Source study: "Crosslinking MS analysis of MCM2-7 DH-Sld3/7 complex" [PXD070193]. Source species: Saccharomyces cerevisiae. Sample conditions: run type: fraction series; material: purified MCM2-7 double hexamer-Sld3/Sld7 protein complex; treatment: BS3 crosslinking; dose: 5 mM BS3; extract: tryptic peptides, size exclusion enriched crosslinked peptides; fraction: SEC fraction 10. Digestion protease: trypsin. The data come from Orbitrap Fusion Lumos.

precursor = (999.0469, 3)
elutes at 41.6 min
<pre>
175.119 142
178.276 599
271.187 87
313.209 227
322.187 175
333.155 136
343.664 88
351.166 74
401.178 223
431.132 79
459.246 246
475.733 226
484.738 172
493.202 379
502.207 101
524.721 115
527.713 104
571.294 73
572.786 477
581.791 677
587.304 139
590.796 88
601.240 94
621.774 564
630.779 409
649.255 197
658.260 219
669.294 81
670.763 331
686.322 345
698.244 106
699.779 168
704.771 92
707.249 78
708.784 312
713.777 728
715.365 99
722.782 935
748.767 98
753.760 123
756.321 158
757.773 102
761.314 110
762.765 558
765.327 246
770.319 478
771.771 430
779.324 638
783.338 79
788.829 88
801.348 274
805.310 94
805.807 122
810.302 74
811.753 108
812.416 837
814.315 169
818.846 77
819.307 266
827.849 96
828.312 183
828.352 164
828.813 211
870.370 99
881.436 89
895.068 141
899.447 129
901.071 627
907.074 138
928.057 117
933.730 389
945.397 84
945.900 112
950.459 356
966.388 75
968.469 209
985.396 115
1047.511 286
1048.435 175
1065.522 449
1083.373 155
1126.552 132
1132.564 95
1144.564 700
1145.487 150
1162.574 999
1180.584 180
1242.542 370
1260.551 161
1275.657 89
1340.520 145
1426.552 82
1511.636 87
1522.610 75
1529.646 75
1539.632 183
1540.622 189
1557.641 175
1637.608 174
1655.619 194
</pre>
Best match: RREEDDS[Phospho]DSENELPPS[Phospho]S[Phospho]PQQHFR
Probability: 95%
Modifications: phosphorylation on S7, phosphorylation on S16 and phosphorylation on S17; Calculated monoisotopic mass: 2994.1220 Da; Explained intensity: 45%; Protein: DNA replication licensing factor MCM2 (MCM2, P29469); Position in protein: 8-30; Species: Saccharomyces cerevisiae; Neutral mass: 2994.119 Da; Order taken from the database: S7-D8, S9-N11, P14-S17
Assignments: 175.119 y_1, 313.209 b_2, 322.187 y_2, 343.664 b_5++, 401.178 b_6++, 459.246 y_3, 493.202 b_8-H3PO4++, 524.721 y_8-H3PO4++, 571.294 b_4, 587.304 y_4, 601.240 b_10-H3PO4++, 621.774 y_10-H3PO4++, 658.260 b_11-H3PO4++, 669.294 b_5-NH3, 670.763 y_10++, 686.322 b_5, 698.244 b_11-H2O++, 707.249 b_11++, 715.365 y_5, 722.782 b_12-H3PO4++, 762.765 b_12-H2O++, 771.771 b_12++, 779.324 b_13-H3PO4++, 783.338 b_6-H2O, 801.348 b_6, 812.416 y_6, 819.307 b_13-H2O++, 827.849 b_14-H3PO4++, 828.312 b_13++, 828.352 b_14-H3PO4++ M+1, 828.813 b_13++ M+1, 870.370 b_7-H3PO4, 881.436 y_7-H3PO4, 966.388 prec-H3PO4+++, 985.396 b_8-H3PO4, 1048.435 y_8-H3PO4, 1083.373 b_8, 1145.487 y_9-H3PO4, 1242.542 y_10-H3PO4, 1340.520 y_10, 1557.641 b_13-H3PO4, 1637.608 b_13-H2O, 1655.619 b_13